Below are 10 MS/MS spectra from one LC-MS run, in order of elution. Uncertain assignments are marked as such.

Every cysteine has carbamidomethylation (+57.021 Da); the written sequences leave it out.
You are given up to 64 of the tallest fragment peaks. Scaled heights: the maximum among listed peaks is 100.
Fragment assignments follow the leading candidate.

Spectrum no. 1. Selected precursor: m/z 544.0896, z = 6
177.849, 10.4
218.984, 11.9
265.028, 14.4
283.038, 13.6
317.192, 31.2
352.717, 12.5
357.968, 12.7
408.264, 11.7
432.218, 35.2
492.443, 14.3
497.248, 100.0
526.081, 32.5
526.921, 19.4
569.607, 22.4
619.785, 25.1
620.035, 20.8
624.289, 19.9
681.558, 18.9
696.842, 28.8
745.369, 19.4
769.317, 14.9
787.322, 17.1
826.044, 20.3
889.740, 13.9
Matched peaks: 317.192 is y3 +AAR, 432.218 is y4 +D, 619.785 is y11^2, 787.322 is b6, 769.317 is b6-H2O
Hits: {"EIEHYDARVAAERESQHQLDDYTADAAR": "low, 60%", "anything else": "low, 40%"}

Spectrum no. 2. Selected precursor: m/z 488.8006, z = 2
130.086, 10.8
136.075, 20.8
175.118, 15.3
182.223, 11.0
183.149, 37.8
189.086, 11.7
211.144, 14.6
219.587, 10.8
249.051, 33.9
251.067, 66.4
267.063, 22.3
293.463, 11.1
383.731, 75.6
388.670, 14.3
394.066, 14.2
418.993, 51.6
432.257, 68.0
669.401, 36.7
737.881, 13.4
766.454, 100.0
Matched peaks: 175.118 is y1 +R, 669.401 is y6, 766.454 is y7 +P, 383.731 is y7^2, 432.257 is y8^2 +P, 211.144 is b2 +LP, 183.149 is a2
Hits: {"LPPPNAVLR": "high, 98%"}
PTMs: none | Formula: C45H77N13O11 | Precursor error: +0.1 ppm | Intensity explained: 54%

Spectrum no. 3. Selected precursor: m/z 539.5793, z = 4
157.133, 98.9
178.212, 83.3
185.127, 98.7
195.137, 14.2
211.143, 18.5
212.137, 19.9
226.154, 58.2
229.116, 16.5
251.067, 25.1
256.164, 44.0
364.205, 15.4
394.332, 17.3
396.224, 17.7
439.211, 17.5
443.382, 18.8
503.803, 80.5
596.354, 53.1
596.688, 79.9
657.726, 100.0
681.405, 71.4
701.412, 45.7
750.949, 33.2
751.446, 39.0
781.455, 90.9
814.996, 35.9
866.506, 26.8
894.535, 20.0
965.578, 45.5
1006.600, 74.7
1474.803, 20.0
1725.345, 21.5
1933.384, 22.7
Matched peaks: 781.455 is y8, 1006.600 is y10 +PK, 503.803 is y10^2, 701.412 is y15^2, 750.949 is y16^2 +V, 814.996 is y17^2 +K, 596.354 is y19^3 +GT, 657.726 is y21^3 +AL, 681.405 is y22^3 +A, 185.127 is b2 +LA, 256.164 is b3 +A, 157.133 is a2, 211.143 is int. PL, 226.154 is int. PK, 596.688 is y19^3+i, 751.446 is y16^2+i
Hits: {"LAALGTKVGPAAVPKGPLPQAAK": "fairly high, 90%"}
PTMs: none | Formula: C99H171N27O26 | Precursor error: -0.4 ppm | Intensity explained: 72%

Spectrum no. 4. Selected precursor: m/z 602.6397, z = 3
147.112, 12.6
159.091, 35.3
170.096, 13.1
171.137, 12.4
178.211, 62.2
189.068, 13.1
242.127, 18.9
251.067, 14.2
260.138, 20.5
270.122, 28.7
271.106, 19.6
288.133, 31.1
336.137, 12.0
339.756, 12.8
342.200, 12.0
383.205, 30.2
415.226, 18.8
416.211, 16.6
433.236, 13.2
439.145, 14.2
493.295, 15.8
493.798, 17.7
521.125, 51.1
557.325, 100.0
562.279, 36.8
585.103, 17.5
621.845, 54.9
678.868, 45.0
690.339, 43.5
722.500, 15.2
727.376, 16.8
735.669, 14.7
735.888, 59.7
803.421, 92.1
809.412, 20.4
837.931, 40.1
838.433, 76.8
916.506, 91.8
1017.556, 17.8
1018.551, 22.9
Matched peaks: 493.295 is y9^2, 557.325 is y11^2 +GA, 621.845 is y12^2 +E, 678.868 is y13^2 +N, 735.888 is y14^2 +N, 837.931 is y16^2 +GF, 189.068 is b2 +MG, 336.137 is b3 +F, 727.376 is y14-NH3^2, 493.798 is y9^2+i, 838.433 is y16^2+i
Hits: {"MGFNNEGAGALAQRLTR": "fairly high, 90%"}
PTMs: none | Formula: C75H124N26O24S | Precursor error: -1.6 ppm | Intensity explained: 36%

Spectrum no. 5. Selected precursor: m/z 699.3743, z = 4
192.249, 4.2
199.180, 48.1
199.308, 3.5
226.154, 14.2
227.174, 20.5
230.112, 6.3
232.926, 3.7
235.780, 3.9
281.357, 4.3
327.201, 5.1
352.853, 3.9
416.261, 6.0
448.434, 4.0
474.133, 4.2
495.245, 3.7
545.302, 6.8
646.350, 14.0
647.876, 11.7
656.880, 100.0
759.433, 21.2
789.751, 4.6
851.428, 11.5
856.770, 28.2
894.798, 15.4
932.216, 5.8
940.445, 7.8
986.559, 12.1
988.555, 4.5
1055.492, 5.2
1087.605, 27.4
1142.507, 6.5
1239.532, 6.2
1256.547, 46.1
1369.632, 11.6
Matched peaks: 416.261 is y4, 545.302 is y5 +E, 646.350 is y6 +T, 759.433 is y7 +I, 986.559 is y9 +QV, 1087.605 is y10 +T, 656.880 is y12^2 +PK, 789.751 is y21^3, 856.770 is y23^3 +NS, 227.174 is b2 +IL, 647.876 is y12-H2O^2, 199.180 is a2, 226.154 is int. PK, 230.112 is int. TQ, 327.201 is int. PKT
Hits: {"ILNSDTYYRGIADPKTQVITEGIAR": "fairly high, 90%"}
PTMs: none | Formula: C123H200N34O40 | Precursor error: +0.7 ppm | Intensity explained: 68%

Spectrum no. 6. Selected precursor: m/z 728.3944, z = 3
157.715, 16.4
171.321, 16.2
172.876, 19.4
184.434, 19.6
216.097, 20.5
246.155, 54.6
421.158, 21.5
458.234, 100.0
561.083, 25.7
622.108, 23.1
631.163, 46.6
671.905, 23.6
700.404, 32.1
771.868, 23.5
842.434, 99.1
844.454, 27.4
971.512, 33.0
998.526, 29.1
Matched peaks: 246.155 is y2 +AR, 458.234 is y4 +PD, 842.434 is y8, 998.526 is y10 +GV, 216.097 is b2 +TN, 971.512 is b10
Hits: {"TNVKGLDVSGLTGVIGVDPDAR": "fairly high, 90%"}
PTMs: none | Formula: C93H159N27O33 | Precursor error: +0.9 ppm | Intensity explained: 53%

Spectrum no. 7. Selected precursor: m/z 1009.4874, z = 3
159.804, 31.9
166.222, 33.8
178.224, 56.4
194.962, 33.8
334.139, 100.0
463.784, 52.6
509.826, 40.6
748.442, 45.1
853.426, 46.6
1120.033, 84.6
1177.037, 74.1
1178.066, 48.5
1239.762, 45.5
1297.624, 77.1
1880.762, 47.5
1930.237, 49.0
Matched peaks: 853.426 is y8, 1177.037 is y21^2, 1297.624 is y24^2 +GAI, 334.139 is b3 +ADF
Hits: {"ADFVGAIDQGTTSTRFMIFDHAGNEVAR": "low, 60%", "anything else": "low, 40%"}

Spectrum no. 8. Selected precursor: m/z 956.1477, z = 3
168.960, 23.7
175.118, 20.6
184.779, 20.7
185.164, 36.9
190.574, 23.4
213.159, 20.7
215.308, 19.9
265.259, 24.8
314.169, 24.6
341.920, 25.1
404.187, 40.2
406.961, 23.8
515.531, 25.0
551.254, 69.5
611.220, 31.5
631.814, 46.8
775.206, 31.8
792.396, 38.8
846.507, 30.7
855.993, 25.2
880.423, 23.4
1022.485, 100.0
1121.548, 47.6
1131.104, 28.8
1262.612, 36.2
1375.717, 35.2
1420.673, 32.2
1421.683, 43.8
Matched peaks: 175.118 is y1 +R, 404.187 is y3 +ND, 551.254 is y4 +F, 792.396 is y6 +QI, 1022.485 is y8 +TE, 1121.548 is y9 +V, 1420.673 is y13, 213.159 is b2 +IV, 1262.612 is b13, 631.814 is b13^2, 185.164 is a2, 314.169 is int. AEL, 1421.683 is y13+i
Hits: {"IVAAAANAGHWAELAGGGQVTEQIFNDR": "fairly high, 90%"}
PTMs: none | Formula: C125H192N38O40 | Precursor error: +1.9 ppm | Intensity explained: 59%

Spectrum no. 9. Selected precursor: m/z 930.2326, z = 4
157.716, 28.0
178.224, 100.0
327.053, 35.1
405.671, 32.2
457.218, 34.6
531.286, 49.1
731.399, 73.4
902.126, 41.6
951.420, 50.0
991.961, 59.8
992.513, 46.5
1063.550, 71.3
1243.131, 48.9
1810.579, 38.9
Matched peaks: 531.286 is y5, 731.399 is y7 +TV, 992.513 is y9 +NF, 1063.550 is y10 +A, 1243.131 is b25^2
Hits: {"AGDTTITVVGNLTADPELRFTPSGAAVANFTVASTPR": "low, 60%", "anything else": "low, 40%"}

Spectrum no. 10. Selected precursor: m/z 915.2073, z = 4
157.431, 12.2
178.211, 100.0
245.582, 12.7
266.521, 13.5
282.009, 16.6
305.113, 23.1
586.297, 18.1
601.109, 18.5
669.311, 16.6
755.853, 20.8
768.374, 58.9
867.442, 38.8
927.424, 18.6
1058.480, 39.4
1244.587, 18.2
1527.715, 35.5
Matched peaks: 586.297 is y4, 1058.480 is y9, 1244.587 is y11 +SV, 1527.715 is y13 +PW, 669.311 is b6, 768.374 is b7 +V, 867.442 is b8 +V, 755.853 is y13-NH3^2
Hits: {"EVDPDLVVPDPELTLAEGAVAPWSVGQSAEYFTR": "low, 60%", "anything else": "low, 40%"}

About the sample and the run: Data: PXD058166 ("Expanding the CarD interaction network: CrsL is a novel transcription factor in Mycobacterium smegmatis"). Taxon: Mycolicibacterium smegmatis. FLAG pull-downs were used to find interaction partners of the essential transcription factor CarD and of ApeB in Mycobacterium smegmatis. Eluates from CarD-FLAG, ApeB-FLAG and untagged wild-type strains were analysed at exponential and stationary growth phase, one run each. Proteolysis was carried out with trypsin. Acquired on Orbitrap Fusion Lumos with HCD.